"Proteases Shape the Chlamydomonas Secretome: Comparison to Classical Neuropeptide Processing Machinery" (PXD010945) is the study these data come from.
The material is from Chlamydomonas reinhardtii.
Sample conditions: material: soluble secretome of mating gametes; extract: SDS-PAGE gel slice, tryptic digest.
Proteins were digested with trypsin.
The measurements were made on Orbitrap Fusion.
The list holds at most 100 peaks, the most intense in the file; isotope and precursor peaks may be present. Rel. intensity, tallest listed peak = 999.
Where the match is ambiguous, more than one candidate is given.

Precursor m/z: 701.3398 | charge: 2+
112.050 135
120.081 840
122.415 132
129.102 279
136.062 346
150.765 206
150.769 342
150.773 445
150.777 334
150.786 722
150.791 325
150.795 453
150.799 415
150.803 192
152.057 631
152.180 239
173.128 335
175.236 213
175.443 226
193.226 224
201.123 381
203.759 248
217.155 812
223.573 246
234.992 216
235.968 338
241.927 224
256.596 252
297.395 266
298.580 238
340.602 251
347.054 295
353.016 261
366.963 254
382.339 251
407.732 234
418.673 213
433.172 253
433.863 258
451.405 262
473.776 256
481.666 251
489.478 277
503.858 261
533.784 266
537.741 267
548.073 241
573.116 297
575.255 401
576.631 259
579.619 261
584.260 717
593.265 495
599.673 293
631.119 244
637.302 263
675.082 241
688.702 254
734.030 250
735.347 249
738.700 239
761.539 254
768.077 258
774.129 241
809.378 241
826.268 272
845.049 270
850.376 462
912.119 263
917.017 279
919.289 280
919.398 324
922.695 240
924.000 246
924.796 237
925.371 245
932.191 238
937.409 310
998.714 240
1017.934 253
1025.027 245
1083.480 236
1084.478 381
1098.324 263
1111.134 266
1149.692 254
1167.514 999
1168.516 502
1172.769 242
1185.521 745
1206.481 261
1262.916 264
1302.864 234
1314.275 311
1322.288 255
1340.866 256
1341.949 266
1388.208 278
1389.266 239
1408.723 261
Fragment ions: 217.155 y2 | 735.347 b7 | 850.376 b8 | 937.409 b9 | 1084.478 b10 | 1185.521 b11 | 593.265 b11++ | 919.398 b9-H2O | 1167.514 b11-H2O | 584.260 b11-H2O++ | 120.081 Imm-F | 1168.516 b11-H2O isotope
Candidate: KEAMGAFDSFTVV
Estimated probability: 0.90
Elemental formula: C63H96N14O20S
Calculated mass: 1400.6646 Da
Share of listed intensity explained: 22%
Cleavages seen: 5 of 12
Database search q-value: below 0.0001
Source protein: Oxygen-evolving enhancer protein 2, chloroplastic (PSBP, P11471)
Position in protein: 233-245
Precursor neutral mass: 1400.665 Da